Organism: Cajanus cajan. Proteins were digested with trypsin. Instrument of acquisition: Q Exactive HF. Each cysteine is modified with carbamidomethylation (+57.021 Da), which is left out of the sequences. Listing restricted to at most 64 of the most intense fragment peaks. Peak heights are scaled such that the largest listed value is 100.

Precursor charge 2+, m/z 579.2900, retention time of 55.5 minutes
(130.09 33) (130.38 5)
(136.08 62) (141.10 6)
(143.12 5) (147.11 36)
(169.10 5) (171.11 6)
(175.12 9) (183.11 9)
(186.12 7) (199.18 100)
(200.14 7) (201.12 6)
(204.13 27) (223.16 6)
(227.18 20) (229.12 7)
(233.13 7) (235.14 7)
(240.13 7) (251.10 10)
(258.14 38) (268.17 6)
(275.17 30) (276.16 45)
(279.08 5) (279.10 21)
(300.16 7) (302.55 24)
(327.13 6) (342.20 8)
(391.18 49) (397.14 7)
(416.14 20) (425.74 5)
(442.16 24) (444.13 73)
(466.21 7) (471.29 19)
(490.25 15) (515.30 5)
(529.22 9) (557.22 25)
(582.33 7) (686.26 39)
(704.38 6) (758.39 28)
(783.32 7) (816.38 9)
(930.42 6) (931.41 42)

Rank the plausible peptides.
LIDYYVN[+0.9840]EK - very strong

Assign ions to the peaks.
147.11	y1
276.16	y2
391.18	y3
490.25	y4
816.38	y6
931.41	y7
466.21	y7^2
227.18	b2
342.20	b3
130.09	y1-NH3
258.14	y2-H2O
199.18	a2
201.12	internal-ID-CO
229.12	internal-ID
251.10	internal-DY-CO
279.10	internal-DY
327.13	internal-YY
442.16	internal-DYY
136.08	immonium Y

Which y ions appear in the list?
y1, y2, y3, y4, y6 and y7.

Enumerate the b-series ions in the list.
b2 and b3.

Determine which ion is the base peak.
m/z 199.18 is due to a2, that is, the first 2 residues (LI), charge 1+, minus CO.